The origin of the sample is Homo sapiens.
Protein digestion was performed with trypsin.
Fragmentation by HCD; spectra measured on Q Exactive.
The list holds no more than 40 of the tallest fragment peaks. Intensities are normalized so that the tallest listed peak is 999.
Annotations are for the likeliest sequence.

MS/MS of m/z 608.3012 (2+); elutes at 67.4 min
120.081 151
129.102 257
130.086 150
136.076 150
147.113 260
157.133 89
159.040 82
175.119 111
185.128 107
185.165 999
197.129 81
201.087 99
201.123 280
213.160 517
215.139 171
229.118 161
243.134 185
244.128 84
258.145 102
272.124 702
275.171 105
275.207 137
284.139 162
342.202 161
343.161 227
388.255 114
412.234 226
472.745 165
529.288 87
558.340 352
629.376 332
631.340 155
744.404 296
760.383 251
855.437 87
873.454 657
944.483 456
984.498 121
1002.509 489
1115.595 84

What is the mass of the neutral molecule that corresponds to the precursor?
In daltons, 1214.588, from (m/z − 1.00728) × 2.

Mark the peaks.
272.124  b2
873.454  y7
944.483  y8
558.340  y4
629.376  y5
744.404  y6
147.113  y1
129.102  y1-H2O
343.161  b3
412.234  internal PWK
472.745  y8 2+
284.139  internal PW
130.086  y1-NH3
275.207  y2
185.128  internal LA
201.087  internal AE
157.133  internal LA-CO
529.288  y9 2+
855.437  y7-H2O
244.128  a2
159.040  b1

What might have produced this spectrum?
[+43.0058]-DLAEDAPWKK
Chance of being right: 0.90

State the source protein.
Filamin-A (FLNA, P21333), residues 34 to 43; the same sequence is also encoded elsewhere (other genes: 2).

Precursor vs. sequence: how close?
The computed m/z is 608.3039; the error is therefore -4.4 ppm.

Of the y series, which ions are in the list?
y1, y2, y4, y5, y6, y7, y8 and y9.